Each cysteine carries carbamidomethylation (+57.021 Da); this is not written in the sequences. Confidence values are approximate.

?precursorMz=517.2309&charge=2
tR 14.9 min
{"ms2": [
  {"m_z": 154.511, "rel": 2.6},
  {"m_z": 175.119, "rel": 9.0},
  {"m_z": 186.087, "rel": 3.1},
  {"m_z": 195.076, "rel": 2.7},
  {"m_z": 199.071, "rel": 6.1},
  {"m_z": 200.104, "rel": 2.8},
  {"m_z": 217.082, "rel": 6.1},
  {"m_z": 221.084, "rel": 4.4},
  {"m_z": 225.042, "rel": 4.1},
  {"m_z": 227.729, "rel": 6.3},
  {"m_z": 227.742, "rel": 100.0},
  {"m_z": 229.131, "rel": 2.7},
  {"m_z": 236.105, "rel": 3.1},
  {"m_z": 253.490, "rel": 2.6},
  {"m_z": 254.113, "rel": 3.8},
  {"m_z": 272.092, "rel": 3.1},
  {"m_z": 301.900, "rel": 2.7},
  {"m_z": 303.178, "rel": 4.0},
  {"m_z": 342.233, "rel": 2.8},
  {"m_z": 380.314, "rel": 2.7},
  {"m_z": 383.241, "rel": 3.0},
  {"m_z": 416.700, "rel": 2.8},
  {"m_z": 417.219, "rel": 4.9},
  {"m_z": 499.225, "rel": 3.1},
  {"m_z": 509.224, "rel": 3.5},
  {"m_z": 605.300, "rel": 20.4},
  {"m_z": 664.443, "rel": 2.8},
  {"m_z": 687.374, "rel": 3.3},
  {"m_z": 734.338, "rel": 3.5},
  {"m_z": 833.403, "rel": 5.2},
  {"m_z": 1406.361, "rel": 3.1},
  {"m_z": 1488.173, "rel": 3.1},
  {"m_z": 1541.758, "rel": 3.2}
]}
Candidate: (-17.03)-QTSESTNQR
ID confidence: 0.99
Other possibilities: none found
PTMs: cyclisation to pyroglutamate on the N-terminus | Explained intensity: 19% | Observed mass: 1032.447 Da
Annotation: y1 (175.119), b2-18 (195.076), y2 (303.178), y3 (417.219), y5 (605.300), y6 (734.338)

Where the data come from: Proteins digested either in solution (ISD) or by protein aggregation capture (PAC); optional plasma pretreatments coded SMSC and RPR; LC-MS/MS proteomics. The sample was digested using trypsin. The experiment used HCD for fragmentation.